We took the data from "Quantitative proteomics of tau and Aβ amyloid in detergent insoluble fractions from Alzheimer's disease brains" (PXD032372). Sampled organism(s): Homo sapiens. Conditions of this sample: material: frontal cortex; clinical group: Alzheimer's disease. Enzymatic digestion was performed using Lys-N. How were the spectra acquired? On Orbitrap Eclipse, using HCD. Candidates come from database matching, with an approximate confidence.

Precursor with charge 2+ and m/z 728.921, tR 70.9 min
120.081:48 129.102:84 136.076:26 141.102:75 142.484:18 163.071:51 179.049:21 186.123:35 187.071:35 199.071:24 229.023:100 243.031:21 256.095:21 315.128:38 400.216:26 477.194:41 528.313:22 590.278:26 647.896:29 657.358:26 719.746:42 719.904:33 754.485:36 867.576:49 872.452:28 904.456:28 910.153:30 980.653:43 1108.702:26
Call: [Carbamidomethyl]-KDVKLLLLGAGESG [0.60] / KD[Carbamidomethyl]VKLLLLGAGESG [0.15] / K[Carbamidomethyl]DVKLLLLGAGESG [0.10]
The doubt is over which residue is modified.
Neutral mass: 1455.827 Da
Fragment ions, assuming the first: 163.07 = y2+; 186.12 = b1+; 315.13 = internal-GAGE; 400.22 = b3+; 477.19 = y6+; 528.31 = b4+; 590.28 = y7+; 647.90 = b12++; 754.49 = b6+; 867.58 = b7+; 980.65 = b8+; 1108.70 = b10+